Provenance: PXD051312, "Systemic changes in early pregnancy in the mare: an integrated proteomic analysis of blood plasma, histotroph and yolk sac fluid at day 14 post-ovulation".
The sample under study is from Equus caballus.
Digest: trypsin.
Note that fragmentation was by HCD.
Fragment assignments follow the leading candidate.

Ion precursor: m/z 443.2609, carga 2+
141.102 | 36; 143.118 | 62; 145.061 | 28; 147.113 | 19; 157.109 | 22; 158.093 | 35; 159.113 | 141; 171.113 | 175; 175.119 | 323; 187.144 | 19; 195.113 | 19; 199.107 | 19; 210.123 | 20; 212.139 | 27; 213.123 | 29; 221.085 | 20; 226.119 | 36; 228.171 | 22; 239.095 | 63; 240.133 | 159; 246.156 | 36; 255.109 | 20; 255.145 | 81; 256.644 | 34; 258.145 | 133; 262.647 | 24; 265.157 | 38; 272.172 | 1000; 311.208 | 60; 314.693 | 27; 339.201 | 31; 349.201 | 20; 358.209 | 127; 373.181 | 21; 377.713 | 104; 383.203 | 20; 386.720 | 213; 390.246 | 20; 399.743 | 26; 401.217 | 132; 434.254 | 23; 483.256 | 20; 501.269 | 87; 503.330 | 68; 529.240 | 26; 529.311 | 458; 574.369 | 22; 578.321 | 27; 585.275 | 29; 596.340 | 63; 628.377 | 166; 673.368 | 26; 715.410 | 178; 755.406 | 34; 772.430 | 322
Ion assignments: 175.119 -> y1+ +R | 272.172 -> y2+ +P | 401.217 -> y3+ +E | 529.311 -> y4+ +K | 265.157 -> y4++ | 628.377 -> y5+ +V | 314.693 -> y5++ | 715.410 -> y6+ +S | 358.209 -> y6++ | 772.430 -> y7+ +G | 386.720 -> y7++ | 171.113 -> b2+ +LG | 258.145 -> b3+ +S | 157.109 -> y1-H2O+ | 158.093 -> y1-NH3+ | 255.145 -> y2-NH3+ | 383.203 -> y3-H2O+ | 256.644 -> y4-NH3++ | 349.201 -> y6-H2O++ | 755.406 -> y7-NH3+ | 377.713 -> y7-H2O++ | 240.133 -> b3-H2O+ | 339.201 -> b4-H2O+ | 596.340 -> b6-H2O+ | 143.118 -> a2+ | 434.254 -> p-H2O++ | 145.061 -> int(GS) | 228.171 -> int(VK)
Best hit: LGSVKEPR
Confidence: 99%
PTMs: none | Chemical formula: C38H68N12O12 | Theoretical neutral mass: 884.5080 Da | Precursor error: -0.8 ppm | Intensity explained: 81% | Source protein: Serpin B7 (SERPINB7, A0A9L0RQL7) | Location: 472-479 | Protein's organism: Equus caballus | Stretches of unproven order: none